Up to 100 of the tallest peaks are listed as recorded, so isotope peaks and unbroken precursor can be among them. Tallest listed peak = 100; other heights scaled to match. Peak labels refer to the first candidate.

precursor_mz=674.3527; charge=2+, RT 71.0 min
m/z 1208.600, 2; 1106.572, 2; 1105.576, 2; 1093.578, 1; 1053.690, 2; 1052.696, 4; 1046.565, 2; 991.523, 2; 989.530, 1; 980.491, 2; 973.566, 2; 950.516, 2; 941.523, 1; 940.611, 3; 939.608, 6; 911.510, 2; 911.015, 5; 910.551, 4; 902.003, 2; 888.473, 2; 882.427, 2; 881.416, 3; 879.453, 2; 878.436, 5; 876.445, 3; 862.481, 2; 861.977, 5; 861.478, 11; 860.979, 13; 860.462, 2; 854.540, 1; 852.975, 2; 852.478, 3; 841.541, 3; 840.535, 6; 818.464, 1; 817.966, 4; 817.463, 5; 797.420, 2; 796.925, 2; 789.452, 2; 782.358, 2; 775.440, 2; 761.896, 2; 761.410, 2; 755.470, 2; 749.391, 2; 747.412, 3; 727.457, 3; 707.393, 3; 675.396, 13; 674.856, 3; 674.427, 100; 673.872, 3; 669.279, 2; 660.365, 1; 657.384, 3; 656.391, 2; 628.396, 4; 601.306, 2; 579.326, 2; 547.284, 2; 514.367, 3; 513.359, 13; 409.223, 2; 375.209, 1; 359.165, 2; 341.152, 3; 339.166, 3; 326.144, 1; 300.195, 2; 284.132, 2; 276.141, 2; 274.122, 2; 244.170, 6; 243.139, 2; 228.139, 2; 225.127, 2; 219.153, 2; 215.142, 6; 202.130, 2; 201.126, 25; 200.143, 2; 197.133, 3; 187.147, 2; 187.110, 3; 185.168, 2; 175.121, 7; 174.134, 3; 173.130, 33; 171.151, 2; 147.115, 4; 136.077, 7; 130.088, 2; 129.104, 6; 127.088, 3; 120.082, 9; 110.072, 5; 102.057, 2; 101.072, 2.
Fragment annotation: 147.115 y1 +K; 749.391 y6; 878.436 y7 +E; 991.523 y8 +I; 1105.576 y9 +N; 243.139 b2 +EI; 129.104 y1-H2O; 130.088 y1-NH3; 601.306 y10-NH3^2; 225.127 b2-H2O; 339.166 b3-H2O; 102.057 a1; 215.142 a2; 1106.572 y9 isotope
Putative peptide: EINIEDLC[Carbamidomethyl]LTK (good, 90%)
Molecular formula: C57H98N14O21S
Theoretical neutral mass: 1346.6752 Da
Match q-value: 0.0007
Protein: CDGSH iron-sulfur domain-containing protein 2 (CISD2, Q8N5K1)
Location: 85-95
Species: Homo sapiens
Precursor neutral mass: 1346.691 Da
Residues the ladder does not order: E1-I2, D6-T10

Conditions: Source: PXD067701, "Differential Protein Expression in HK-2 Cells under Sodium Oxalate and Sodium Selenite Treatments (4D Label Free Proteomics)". Origin (species): Homo sapiens. Sample details: strain: HK-2; material: cells. Digestion protease: trypsin. Instrument used: Q Exactive. Fragmentation used: HCD.